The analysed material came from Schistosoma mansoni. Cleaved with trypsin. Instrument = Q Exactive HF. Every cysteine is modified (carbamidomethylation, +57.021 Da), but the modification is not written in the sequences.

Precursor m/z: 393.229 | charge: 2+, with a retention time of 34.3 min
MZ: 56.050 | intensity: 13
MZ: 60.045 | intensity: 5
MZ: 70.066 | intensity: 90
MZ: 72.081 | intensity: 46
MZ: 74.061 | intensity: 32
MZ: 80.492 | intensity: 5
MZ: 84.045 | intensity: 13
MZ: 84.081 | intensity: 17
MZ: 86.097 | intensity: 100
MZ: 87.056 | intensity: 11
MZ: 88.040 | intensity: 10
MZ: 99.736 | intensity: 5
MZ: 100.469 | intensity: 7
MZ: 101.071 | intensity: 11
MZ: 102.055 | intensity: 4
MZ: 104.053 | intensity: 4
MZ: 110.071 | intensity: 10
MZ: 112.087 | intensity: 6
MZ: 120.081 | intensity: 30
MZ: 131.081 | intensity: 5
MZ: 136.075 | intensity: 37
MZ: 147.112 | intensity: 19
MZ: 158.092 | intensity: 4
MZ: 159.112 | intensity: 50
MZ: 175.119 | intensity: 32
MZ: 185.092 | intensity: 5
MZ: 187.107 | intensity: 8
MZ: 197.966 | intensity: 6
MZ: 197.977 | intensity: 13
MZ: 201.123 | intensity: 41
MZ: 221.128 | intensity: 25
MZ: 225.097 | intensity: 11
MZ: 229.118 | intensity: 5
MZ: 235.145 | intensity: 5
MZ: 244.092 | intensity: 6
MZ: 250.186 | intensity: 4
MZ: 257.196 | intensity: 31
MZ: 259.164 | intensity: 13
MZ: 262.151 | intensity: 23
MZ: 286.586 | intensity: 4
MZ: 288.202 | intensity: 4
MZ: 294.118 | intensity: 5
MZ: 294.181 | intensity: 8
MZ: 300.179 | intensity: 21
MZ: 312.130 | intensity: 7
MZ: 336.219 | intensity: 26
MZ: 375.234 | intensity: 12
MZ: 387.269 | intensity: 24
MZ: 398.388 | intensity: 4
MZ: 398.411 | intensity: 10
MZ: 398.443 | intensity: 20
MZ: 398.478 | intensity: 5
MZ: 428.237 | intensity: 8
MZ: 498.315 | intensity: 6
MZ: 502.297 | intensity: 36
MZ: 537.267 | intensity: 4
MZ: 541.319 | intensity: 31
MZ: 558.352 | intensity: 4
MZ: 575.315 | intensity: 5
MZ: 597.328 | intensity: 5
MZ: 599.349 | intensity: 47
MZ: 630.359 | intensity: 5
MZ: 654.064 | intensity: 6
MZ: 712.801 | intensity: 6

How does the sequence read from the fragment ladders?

The precursor m/z of 393.229 at charge 2+ translates to a neutral mass of 784.443 Da.

Starting from water plus a proton (19.018), the y series reads from the C-terminus:
y1 175.119: +156.101 = R
y2 288.202: +113.083 = L/I
y3 387.269: +99.067 = V
y4 502.297: +115.028 = D
y5 599.349: +97.052 = P
Step from the last y ion to MH+: 186.10 = a gap consistent with S + V

Reading, N- to C-terminus: [186.10 Da]PDVLR (unresolved stretches are given as masses). L is written for L/I.

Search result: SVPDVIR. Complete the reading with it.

- SV: calculated 186.100, observed 186.10
The whole peptide comes to 784.444 Da, against 784.443 measured.

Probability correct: 0.98
Marked peaks: {"a1": 60.045, "P immonium": 70.066, "V immonium": 72.081, "L/I immonium": 86.097, "D immonium": 88.040, "R-NH3 immonium": 112.087, "y1-NH3": 158.092, "a2": 159.112, "y1": 175.119, "b2": 187.107, "y2": 288.202, "y5++": 300.179, "y3": 387.269, "y4": 502.297, "y5": 599.349}